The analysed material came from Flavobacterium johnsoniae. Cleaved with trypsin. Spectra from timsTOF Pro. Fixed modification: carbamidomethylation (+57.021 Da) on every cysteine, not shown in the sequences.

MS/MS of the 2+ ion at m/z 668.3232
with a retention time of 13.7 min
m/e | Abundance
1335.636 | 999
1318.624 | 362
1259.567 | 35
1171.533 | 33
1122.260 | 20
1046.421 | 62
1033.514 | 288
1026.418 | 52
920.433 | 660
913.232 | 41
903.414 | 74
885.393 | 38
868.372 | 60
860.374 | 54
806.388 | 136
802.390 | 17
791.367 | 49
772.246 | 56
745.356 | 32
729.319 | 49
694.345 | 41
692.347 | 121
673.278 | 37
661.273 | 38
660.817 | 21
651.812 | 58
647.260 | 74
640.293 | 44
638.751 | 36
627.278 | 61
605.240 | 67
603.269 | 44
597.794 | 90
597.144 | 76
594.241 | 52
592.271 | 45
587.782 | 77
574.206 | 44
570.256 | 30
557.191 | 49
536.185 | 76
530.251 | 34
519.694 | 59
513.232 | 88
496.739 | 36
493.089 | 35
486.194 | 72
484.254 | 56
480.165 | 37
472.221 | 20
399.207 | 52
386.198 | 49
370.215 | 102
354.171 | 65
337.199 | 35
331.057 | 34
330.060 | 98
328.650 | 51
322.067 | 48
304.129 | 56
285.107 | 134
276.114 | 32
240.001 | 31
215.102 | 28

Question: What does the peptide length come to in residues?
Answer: Its length is 13 residues.

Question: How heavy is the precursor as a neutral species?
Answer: The m/z less the proton mass (1.00728), all multiplied by 2, is 1334.632 Da.

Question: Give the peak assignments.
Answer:
1335.636 p
920.433 y8
1033.514 y9
806.388 y7
692.347 y6
513.232 b6-NH3
587.782 y11-NH3++
903.414 y8-NH3
627.278 b7-NH3
860.374 b9
530.251 b6
1171.533 b12-H2O

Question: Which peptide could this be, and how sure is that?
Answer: SGGTINNTDEVTK - firm, 99%

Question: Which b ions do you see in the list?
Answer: b6 and b9.

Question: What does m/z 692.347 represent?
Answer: The ion y6 accounts for m/z 692.347: the last 6 residues (TDEVTK), charge 1+.

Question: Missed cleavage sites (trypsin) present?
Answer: Missed sites: 0.

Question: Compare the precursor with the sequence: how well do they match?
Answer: That is an error of +0.3 ppm, since the calculated m/z is 668.3230.